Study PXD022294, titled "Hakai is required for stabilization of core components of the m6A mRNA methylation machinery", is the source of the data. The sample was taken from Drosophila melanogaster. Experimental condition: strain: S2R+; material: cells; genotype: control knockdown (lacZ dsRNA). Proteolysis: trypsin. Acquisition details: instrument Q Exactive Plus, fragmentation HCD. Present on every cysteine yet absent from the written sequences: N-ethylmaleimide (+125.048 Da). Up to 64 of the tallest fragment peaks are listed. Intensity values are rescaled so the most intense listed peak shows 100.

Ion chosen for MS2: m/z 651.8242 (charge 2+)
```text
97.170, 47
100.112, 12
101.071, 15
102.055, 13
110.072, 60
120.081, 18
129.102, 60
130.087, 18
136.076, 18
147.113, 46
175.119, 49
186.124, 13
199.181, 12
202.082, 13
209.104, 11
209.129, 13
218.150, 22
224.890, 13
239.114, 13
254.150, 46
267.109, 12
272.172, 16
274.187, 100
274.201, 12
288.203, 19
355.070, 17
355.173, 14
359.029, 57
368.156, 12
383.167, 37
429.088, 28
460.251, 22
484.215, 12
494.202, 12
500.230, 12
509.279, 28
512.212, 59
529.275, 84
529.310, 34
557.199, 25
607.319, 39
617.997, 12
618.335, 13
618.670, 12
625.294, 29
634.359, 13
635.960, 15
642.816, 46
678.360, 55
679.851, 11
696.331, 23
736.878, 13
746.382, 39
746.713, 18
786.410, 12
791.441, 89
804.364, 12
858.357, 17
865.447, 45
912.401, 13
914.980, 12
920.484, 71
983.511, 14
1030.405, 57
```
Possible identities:
#1 SGTHELAFTSPR | 0.99
Mods: none
Molecular formula: C56H87N17O19
Calculated monoisotopic mass: 1301.6364 Da
Precursor error: -2.0 ppm
Bond coverage: 8 of 11
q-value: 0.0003
Organism: Drosophila melanogaster
Annotated peaks: 102.06 = Imm-E, 110.07 = Imm-H, 120.08 = Imm-F, 175.12 = y1, 272.17 = y2, 355.17 = a4, 368.16 = int. THE, 383.17 = b4, 460.25 = y4, 484.22 = a5, 494.20 = b5-H2O, 512.21 = b5, 529.28 = y9^2, 607.32 = y5, 625.29 = b6, 642.82 = parent-H2O^2, 678.36 = y6, 696.33 = b7, 791.44 = y7, 920.48 = y8
Probable second peptide in the scan: MRPDWGDGDVR [z=2] - 274.19 = y2, 500.23 = b4, 804.36 = y7, 858.36 = b7, 1030.41 = b9